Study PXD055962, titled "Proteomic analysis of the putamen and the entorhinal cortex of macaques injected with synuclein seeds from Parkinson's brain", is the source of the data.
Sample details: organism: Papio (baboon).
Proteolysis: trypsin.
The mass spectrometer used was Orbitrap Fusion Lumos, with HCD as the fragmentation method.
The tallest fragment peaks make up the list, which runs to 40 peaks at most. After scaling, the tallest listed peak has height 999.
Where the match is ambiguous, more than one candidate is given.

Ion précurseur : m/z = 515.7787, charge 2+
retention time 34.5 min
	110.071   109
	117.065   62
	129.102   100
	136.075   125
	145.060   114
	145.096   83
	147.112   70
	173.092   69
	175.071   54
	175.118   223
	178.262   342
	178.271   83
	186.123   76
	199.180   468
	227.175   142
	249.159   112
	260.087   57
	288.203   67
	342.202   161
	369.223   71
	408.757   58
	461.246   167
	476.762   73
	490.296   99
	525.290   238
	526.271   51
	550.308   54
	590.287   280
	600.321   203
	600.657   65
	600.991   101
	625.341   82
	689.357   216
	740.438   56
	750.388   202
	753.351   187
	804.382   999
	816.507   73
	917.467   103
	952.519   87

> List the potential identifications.
1. LLDVESAQR 0.99

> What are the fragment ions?
y1 = 175.118, a2 = 199.180, b2 = 227.175, b3 = 342.202, y4 = 461.246, y5 = 590.287, y6 = 689.357, y7 = 804.382, y8 = 917.467